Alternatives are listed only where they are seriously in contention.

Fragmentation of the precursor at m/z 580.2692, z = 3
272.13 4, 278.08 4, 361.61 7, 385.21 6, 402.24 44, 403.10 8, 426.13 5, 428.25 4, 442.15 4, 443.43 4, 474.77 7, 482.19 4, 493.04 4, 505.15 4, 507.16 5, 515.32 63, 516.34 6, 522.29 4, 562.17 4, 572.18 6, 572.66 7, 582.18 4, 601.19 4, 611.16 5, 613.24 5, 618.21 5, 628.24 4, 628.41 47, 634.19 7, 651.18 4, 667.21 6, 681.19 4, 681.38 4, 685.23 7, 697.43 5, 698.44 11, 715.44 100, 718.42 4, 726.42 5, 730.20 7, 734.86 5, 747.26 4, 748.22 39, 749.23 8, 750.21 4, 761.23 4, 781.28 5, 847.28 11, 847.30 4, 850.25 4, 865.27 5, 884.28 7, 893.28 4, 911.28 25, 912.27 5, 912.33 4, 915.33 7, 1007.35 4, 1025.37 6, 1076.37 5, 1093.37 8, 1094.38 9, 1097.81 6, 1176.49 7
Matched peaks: 272.13 y2-17 | 385.21 y3-17 | 402.24 y3 | 515.32 y4 | 628.41 y5 | 697.43 y6-18 | 715.44 y6 | 730.20 b6-18 | 748.22 b6 | 847.28 b7-64 | 893.28 b7-18 | 911.28 b7 | 1093.37 b9-18 | 1094.38 b9-18+i
Proposed sequence: [+27.9949]-M[+15.9949]PC[+57.0215]AEDYLSLILNR 35%
Measured neutral mass: 1737.786 Da

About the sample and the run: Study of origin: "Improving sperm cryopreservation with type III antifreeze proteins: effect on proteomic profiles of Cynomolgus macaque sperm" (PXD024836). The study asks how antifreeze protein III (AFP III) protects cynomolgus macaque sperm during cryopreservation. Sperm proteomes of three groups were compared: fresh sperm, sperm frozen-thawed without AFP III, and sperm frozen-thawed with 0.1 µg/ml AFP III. The sample: organism: Macaca fascicularis; material: sperm. Digestion of the proteins employed trypsin. Instrument = timsTOF Pro.